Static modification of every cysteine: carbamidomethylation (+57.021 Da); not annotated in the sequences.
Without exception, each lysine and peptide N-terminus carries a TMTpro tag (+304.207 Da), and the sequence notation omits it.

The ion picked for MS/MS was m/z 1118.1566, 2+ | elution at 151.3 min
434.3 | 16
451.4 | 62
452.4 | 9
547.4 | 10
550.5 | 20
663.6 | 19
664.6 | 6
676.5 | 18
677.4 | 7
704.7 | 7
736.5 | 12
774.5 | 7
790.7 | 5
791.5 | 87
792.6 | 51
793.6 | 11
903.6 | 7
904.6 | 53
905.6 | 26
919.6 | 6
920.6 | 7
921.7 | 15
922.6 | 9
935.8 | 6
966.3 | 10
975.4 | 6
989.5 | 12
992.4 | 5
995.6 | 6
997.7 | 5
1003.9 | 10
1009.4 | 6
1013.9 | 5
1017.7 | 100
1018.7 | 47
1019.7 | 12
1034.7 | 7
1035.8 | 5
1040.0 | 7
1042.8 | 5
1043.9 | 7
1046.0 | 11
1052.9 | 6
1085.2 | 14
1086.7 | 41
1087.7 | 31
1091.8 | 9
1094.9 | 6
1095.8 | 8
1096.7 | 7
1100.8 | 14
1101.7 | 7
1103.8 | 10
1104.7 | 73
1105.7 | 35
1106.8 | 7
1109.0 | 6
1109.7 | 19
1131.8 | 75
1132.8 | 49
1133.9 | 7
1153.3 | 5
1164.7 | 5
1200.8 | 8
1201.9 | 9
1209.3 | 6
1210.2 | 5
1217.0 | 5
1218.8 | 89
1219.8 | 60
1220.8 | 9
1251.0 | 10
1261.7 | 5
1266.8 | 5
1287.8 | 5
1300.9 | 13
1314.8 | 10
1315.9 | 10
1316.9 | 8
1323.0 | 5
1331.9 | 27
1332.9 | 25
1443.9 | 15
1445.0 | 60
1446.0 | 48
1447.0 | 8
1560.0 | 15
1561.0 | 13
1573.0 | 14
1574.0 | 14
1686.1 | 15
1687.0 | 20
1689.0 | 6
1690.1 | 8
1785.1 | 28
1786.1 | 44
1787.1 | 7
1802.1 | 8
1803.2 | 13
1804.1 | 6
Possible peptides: {"ELEDLLSPLEELVK": "very high"}
Modifications: only the fixed ones
Formula: C89[13C]14H173N17[15N]4O32
Calculated monoisotopic mass: 2234.2907 Da
Precursor mass error: +3.6 ppm
Explained intensity: 71%
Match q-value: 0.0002
From protein: Nuclear pore glycoprotein p62 (NUP62, P37198)
Position in protein: 402-415
Order not shown by the fragments: none
Peak assignments:
434.3 b1
451.4 y1
452.4 y1 13C
547.4 b2
550.5 y2
663.6 y3
664.6 y3 13C
676.5 b3
677.4 b3 13C
791.5 b4
903.6 y5-H2O
904.6 b5
905.6 b5 13C
921.7 y5
922.6 y5 13C
1017.7 b6
1018.7 b6 13C
1034.7 y6
1035.8 y6 13C
1086.7 b7-H2O
1087.7 b7-H2O 13C
1104.7 b7
1105.7 b7 13C
1131.8 y7
1132.8 y7 13C
1200.8 y8-H2O
1201.9 b8 or y8-NH3
1218.8 y8
1219.8 y8 13C
1314.8 b9
1315.9 b9 13C
1331.9 y9
1332.9 y9 13C
1443.9 b10
1445.0 y10
1446.0 y10 13C
1560.0 y11
1561.0 y11 13C
1573.0 b11
1574.0 b11 13C
1686.1 b12
1689.0 y12
1785.1 b13
1802.1 y13

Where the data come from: Sample origin: Homo sapiens. Proximity labeling screen to identify signaling partners of the G protein alpha subunit Galphaq in HEK293A cells using TurboID fused to wild-type or constitutively active (Q209L) Galphaq, with a plasma membrane-targeted TurboID-CaaX as a non-specific control, each in triplicate. Biotinylated proteins were captured by streptavidin and quantified by TMT10plex multiplexed LC-MS/MS. The sample: strain: HEK293A; material: cells; extract: streptavidin pulldown of biotinylated proteins; multiplexed conditions: Galphaq(Q209L)-TurboID, Galphaq(wild type)-TurboID, TurboID-CaaX control. Cleavage enzyme: trypsin. Note that the data were acquired on Orbitrap Fusion with CID fragmentation. Fragment masses are of low resolution, good to about 0.5 m/z.